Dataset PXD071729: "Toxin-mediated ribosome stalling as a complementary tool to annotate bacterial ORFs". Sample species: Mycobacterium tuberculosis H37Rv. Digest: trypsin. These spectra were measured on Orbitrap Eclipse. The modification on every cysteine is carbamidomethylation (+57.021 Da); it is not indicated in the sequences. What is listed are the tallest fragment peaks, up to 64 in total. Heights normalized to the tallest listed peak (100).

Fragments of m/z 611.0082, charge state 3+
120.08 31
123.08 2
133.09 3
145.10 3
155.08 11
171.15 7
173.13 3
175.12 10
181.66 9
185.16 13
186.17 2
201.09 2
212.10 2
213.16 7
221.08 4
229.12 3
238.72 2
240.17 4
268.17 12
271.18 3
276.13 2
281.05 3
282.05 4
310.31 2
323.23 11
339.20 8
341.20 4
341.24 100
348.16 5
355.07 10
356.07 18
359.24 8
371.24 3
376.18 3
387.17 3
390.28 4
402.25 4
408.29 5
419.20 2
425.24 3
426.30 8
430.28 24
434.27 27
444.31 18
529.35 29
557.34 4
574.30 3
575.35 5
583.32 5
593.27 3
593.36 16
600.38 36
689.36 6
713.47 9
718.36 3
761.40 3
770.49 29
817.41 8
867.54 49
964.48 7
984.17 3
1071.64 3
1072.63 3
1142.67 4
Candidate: LVEFAEAGFPGLAVAAIR (confidence 99%)
Modifications: none | Theoretical neutral mass: 1830.0040 Da | Error: -0.7 ppm | Explained intensity: 54% | Cleavages seen: 12 of 17 | From protein: Conserved protein (Rv1944c, P95270) | Residues: 108-125 | Organism: Mycobacterium tuberculosis | Precursor neutral mass: 1830.003 Da
Fragment assignments: 120.08 immonium F; 155.08 int PG; 175.12 y1; 185.16 a2; 186.17 a2 isotope; 201.09 int AE; 213.16 b2; 229.12 int VE; 268.17 int PGL; 271.18 y2-NH3; 339.20 int PGLA; 348.16 int EFA; 359.24 y3; 419.20 int FAEA; 430.28 y4; 434.27 y9++; 529.35 y5; 600.38 y6; 689.36 b6; 713.47 y7; 770.49 y8; 817.41 b8; 867.54 y9; 964.48 b9; 1071.64 y11; 1142.67 y12